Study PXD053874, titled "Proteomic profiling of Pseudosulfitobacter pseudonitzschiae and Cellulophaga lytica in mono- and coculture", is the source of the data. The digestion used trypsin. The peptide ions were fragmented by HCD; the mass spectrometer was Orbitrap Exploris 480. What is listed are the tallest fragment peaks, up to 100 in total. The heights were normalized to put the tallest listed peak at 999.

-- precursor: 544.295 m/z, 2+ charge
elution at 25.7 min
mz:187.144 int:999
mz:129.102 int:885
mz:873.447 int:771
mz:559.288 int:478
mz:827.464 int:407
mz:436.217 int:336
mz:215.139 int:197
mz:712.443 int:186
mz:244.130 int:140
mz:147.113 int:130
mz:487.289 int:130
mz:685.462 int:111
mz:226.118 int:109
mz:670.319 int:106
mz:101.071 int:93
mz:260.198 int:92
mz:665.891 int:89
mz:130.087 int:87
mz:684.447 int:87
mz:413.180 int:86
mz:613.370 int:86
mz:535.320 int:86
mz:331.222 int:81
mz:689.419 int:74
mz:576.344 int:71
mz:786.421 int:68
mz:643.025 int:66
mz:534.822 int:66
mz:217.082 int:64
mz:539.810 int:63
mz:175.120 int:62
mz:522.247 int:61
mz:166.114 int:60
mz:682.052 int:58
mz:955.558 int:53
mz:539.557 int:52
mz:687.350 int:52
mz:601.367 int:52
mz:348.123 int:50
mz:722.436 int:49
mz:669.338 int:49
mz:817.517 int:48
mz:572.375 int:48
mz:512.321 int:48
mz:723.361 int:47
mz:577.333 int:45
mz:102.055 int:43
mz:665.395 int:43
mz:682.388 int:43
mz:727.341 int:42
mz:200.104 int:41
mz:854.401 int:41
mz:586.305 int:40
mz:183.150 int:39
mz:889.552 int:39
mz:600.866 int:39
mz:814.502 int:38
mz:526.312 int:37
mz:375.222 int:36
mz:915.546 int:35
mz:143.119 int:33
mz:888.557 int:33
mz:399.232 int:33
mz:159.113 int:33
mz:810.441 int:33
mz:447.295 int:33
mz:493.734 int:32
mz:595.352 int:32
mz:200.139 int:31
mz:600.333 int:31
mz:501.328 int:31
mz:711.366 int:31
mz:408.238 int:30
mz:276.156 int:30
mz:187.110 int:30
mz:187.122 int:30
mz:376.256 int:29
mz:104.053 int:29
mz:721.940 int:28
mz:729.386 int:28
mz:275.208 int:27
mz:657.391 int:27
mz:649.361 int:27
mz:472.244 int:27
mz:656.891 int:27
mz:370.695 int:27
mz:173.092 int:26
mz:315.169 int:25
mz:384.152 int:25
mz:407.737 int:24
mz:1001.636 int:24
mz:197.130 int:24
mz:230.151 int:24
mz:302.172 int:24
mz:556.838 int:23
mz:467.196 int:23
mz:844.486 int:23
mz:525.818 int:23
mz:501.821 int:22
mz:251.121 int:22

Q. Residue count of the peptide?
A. A total of 9 residues.

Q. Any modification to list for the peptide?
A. The answer is no.

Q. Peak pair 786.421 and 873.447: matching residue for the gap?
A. It works out to 87.026, which fits serine (S) (residue mass 87.032).

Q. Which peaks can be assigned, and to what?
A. y1 147.113, y2 276.156, y4 559.288, y5 687.350, y6 786.421, y7 873.447, b2 215.139, b3 302.172, y1-H2O 129.102, y1-NH3 130.087, y5-H2O 669.338, y5-NH3 670.319, b2-H2O 197.130, a2 187.144, int SVQ 315.169, int PWE 413.180, Imm-Q 101.071, Imm-E 102.055

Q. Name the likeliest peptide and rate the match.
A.
  TISVQPWEK 99%

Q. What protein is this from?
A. Ribosome-recycling factor (frr, F0RC25, Cellulophaga lytica), residues 67 to 75.

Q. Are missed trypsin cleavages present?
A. It has none.

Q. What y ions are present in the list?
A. y1, y2, y4, y5, y6 and y7.

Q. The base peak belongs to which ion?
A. m/z 187.144 is assigned as a2, that is, the first 2 residues (TI), charge 1+, minus CO.